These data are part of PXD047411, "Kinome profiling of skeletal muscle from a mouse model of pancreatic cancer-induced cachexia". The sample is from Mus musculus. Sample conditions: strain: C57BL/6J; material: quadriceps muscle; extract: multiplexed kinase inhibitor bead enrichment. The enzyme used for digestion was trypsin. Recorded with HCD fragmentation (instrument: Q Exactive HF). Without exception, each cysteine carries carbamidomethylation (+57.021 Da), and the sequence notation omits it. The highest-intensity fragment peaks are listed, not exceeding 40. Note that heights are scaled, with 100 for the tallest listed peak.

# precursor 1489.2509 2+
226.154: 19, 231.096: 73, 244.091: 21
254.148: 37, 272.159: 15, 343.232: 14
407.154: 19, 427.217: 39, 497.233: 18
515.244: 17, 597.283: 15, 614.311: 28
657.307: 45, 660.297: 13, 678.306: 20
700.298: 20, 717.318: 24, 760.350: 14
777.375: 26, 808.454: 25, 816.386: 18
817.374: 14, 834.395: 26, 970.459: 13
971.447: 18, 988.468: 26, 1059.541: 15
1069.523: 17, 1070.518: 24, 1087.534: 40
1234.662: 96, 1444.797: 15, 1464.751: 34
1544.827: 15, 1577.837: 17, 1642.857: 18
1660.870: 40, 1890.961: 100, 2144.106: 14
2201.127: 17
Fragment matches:
226.154	internal PK
231.096	y2
244.091	internal NE
254.148	b3-H2O
272.159	b3
407.154	internal NEY
427.217	internal PTDI
597.283	b6-NH3
614.311	b6
657.307	y6
760.350	b7-NH3
777.375	b7
816.386	b8-H2O
817.374	b8-NH3
834.395	b8
970.459	b10-H2O
971.447	b10-NH3
988.468	b10
1059.541	a11
1069.523	b11-H2O
1070.518	b11-NH3
1087.534	b11
1464.751	y14
1577.837	y15
1890.961	y18
2144.106	y21
2201.127	y22
First choice: VTAVNEYGPGVPTDIPKPVLASDPLSEPD - 90%
Mods: none | Chemical formula: C133H209N31O46 | Error: -3.2 ppm | Explained intensity: 69% | Bond coverage: 10 of 28 | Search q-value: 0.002 | From protein: Titin (Ttn, A2ASS6) | Residues: 20561-20589 | Neutral mass: 2976.487 Da